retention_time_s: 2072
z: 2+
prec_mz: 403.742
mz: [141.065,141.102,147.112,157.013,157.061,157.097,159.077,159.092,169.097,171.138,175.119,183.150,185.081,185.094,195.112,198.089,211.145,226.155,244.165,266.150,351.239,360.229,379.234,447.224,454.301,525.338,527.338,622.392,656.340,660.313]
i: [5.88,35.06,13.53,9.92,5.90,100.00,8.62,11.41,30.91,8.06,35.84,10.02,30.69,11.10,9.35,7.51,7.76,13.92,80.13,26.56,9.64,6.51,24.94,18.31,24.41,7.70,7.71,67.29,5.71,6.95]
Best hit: SPPAPLPK - almost certain, 99%
Intensity explained: 73%; Cleavages seen: 6 of 7; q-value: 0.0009; Source protein: Microtubule-associated protein (MAP4, A0A3Q2LJQ0); Location: 1894-1901; Organism: Equus caballus; Neutral mass: 805.469 Da
What each peak is: a(2) 157.097 | y(2) 244.165 | y(6) 622.392 | internal PA-CO 141.102 | internal PA 169.097 | internal PPA 266.150 | internal PAPL 379.234 | y(4) 454.301 | y(2)-H2O 226.155 | y(1) 147.112 | b(2) 185.094 | internal PL-CO 183.150 | internal PP 195.112 | internal PL 211.145 | y(5) 525.338 | y(7)++ 360.229

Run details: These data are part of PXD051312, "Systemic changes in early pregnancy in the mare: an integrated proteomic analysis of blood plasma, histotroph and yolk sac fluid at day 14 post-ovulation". The biological source of the sample is Equus caballus. Digest: trypsin. Fragmented by HCD.